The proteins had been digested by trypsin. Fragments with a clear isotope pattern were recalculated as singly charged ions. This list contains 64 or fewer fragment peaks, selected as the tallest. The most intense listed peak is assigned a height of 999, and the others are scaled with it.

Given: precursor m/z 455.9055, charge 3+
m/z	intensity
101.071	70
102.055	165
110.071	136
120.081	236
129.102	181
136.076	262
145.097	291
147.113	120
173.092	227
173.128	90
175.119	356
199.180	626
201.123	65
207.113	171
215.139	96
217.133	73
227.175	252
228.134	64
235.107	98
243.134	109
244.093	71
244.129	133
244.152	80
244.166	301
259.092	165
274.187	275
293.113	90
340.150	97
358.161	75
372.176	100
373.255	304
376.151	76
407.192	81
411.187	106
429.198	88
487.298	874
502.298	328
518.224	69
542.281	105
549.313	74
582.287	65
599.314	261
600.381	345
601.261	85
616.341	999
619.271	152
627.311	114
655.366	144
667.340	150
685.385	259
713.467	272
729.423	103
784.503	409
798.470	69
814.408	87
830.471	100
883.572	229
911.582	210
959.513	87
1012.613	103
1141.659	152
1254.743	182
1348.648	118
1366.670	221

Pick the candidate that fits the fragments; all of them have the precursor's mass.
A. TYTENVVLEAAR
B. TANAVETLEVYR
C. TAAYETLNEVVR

Option: C; peptide: TAAYETLNEVVR. Looking at matched b and y ions, we get 1 for A, 2 for B and 11 for C.

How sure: very high
What each peak is: y5+ (616.341), y1+ (175.119), y4+ (502.298), y3+ (373.255), a2+ (145.097), y2+ (274.187), immonium Y (136.076), y5-NH3+ (599.314), b2+ (173.092), immonium E (102.055), b6-H2O+ (619.271), b3+ (244.129), y6+ (729.423), y7+ (830.471), y8+ (959.513), b4+ (407.192), b5-H2O+ (518.224)